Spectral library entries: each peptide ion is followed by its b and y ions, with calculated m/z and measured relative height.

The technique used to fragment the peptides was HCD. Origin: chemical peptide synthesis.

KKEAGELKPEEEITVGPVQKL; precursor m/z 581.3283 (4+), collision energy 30
684.854 | 1.00 <b12++>
641.398 | 0.87 <y6>
791.920 | 0.63 <b14++>
741.396 | 0.58 <b13++>
584.377 | 0.48 <y5>
129.102 | 0.47 <b2++>
292.692 | 0.42 <y5++>
740.466 | 0.33 <y7>
321.203 | 0.27 <y6++>
528.282 | 0.23 <b14+++>
841.514 | 0.22 <y8>
260.197 | 0.16 <y2>
388.255 | 0.15 <y3>
869.965 | 0.14 <b16++>
132.102 | 0.13 <y1>
456.905 | 0.13 <b12+++>
756.425 | 0.13 <b7>
620.333 | 0.12 <b11++>
487.324 | 0.11 <y4>
370.737 | 0.09 <y7++>
884.520 | 0.07 <b8>
421.261 | 0.04 <y8++>
494.600 | 0.04 <b13+++>
257.197 | 0.03 <b2>
378.716 | 0.03 <b7++>
386.240 | 0.03 <b3>
442.764 | 0.03 <b8++>
555.811 | 0.02 <b10++>

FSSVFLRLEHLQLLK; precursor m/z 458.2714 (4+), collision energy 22
561.670 | 1.00 <y14+++>
532.659 | 0.81 <y13+++>
705.435 | 0.22 <y11++>
235.108 | 0.11 <b2>
503.649 | 0.09 <y12+++>
754.969 | 0.06 <y12++>
470.626 | 0.04 <y11+++>
631.901 | 0.03 <y10++>
147.113 | 0.02 <y1>
501.340 | 0.02 <y4>
614.424 | 0.02 <y5>
785.941 | 0.02 <b13++>
307.715 | 0.01 <y5++>
575.359 | 0.01 <y9++>
608.827 | 0.01 <b10++>
729.399 | 0.01 <b12++>
798.485 | 0.01 <y13++>

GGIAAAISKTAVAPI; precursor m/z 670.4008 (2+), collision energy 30
229.155 | 1.00 <y2>
300.192 | 0.11 <y3>
1111.647 | 0.11 <b13>
441.246 | 0.09 <b6>
1040.610 | 0.07 <b12>
941.541 | 0.06 <b11>
228.134 | 0.05 <b3>
370.208 | 0.05 <b5>
554.330 | 0.05 <b7>
786.472 | 0.05 <y8>
1112.667 | 0.05 <y12>
132.102 | 0.04 <y1>
299.171 | 0.04 <b4>
1041.630 | 0.04 <y11>
899.556 | 0.03 <y9>
970.593 | 0.03 <y10>
641.362 | 0.02 <b8>
870.504 | 0.02 <b10>
699.440 | 0.01 <y7>

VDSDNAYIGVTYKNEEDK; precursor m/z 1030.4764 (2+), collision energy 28
1182.564 | 1.00 <y10>
923.429 | 0.44 <y16++>
1026.474 | 0.44 <y8>
1295.648 | 0.44 <y11>
1458.711 | 0.31 <y12>
822.399 | 0.25 <y14++>
602.242 | 0.19 <b6>
634.268 | 0.19 <y5>
765.305 | 0.19 <b7>
925.426 | 0.19 <y7>
262.140 | 0.12 <y2>
762.363 | 0.12 <y6>
878.389 | 0.12 <b8>
1125.542 | 0.12 <y9>
391.182 | 0.06 <y3>
980.942 | 0.06 <y17++>

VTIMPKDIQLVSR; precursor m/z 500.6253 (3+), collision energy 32
528.314 | 1.00 <y9++>
593.834 | 0.32 <y10++>
830.473 | 0.28 <y7>
1055.621 | 0.26 <y9>
201.123 | 0.18 <b2>
479.788 | 0.18 <y8++>
474.303 | 0.17 <y4>
602.362 | 0.13 <y5>
361.219 | 0.12 <y3>
700.900 | 0.10 <y12++>
715.446 | 0.10 <y6>
958.568 | 0.08 <y8>
650.376 | 0.07 <y11++>
262.151 | 0.06 <y2>
175.119 | 0.04 <y1>
1186.661 | 0.03 <y10>
314.207 | 0.02 <b3>
785.423 | 0.02 <b7>
898.507 | 0.01 <b8>

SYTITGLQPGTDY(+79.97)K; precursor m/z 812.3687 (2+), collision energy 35
760.291 | 1.00 <y6>
390.142 | 0.37 <y2>
147.113 | 0.30 <y1>
352.150 | 0.23 <b3>
251.103 | 0.21 <b2>
663.239 | 0.18 <y5>
1159.503 | 0.18 <y10>
1058.455 | 0.16 <y9>
505.169 | 0.06 <y3>
606.217 | 0.06 <y4>

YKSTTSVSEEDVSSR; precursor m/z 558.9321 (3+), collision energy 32
563.278 | 1.00 <y5>
692.321 | 0.98 <y6>
349.183 | 0.81 <y3>
908.396 | 0.71 <y8>
448.251 | 0.64 <y4>
821.364 | 0.39 <y7>
668.325 | 0.30 <b6>
767.393 | 0.21 <b7>
262.151 | 0.13 <y2>
292.166 | 0.11 <b2>
175.119 | 0.10 <y1>
854.425 | 0.08 <b8>
427.716 | 0.06 <b8++>
581.293 | 0.06 <b5>
983.468 | 0.06 <b9>
1227.538 | 0.05 <b11>
379.198 | 0.04 <b3>
454.701 | 0.04 <y8++>
480.245 | 0.03 <b4>
1007.464 | 0.03 <y9>
224.629 | 0.02 <y4++>
334.666 | 0.02 <b6++>
346.664 | 0.02 <y6++>
707.323 | 0.02 <b13++>
756.363 | 0.02 <y14++>
1094.496 | 0.02 <y10>
282.143 | 0.01 <y5++>
411.185 | 0.01 <y7++>

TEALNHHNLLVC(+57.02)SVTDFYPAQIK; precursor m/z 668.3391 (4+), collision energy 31
556.345 | 1.00 <y5>
572.299 | 0.48 <b10++>
621.833 | 0.36 <b11++>
515.757 | 0.34 <b9++>
719.409 | 0.23 <y6>
902.936 | 0.20 <b16++>
701.848 | 0.16 <b12++>
278.676 | 0.15 <y5++>
745.364 | 0.14 <b13++>
1082.552 | 0.14 <y9>
866.477 | 0.12 <y7>
981.504 | 0.10 <y8>
1242.659 | 0.09 <b11>
231.098 | 0.07 <b2>
459.215 | 0.07 <b8++>
459.293 | 0.07 <y4>
1143.591 | 0.07 <b10>
388.255 | 0.05 <y3>
1030.506 | 0.05 <b9>
260.197 | 0.04 <y2>
302.135 | 0.04 <b3>
360.208 | 0.04 <y6++>
563.951 | 0.04 <b15+++>
147.113 | 0.03 <y1>
794.899 | 0.03 <b14++>
415.219 | 0.02 <b4>
666.321 | 0.02 <b6>
803.379 | 0.02 <b7>
845.422 | 0.02 <b15++>
917.422 | 0.02 <b8>
976.470 | 0.02 <b17++>

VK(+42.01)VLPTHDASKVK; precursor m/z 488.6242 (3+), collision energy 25
597.846 | 1.00 <y11++>
491.769 | 0.78 <y9++>
270.181 | 0.51 <b2>
682.898 | 0.40 <y12++>
548.311 | 0.36 <y10++>
369.250 | 0.15 <b3>
647.372 | 0.13 <y6>
982.532 | 0.12 <y9>
392.719 | 0.11 <y7++>
147.113 | 0.08 <y1>
482.334 | 0.07 <b4>
409.250 | 0.06 <b7++>
609.846 | 0.06 <b11++>
532.345 | 0.05 <y5>
466.764 | 0.04 <b8++>
659.380 | 0.04 <b12++>
784.431 | 0.04 <y7>
246.181 | 0.02 <y2>
443.243 | 0.02 <y8++>
680.434 | 0.02 <b6>
885.479 | 0.02 <y8>
502.282 | 0.01 <b9++>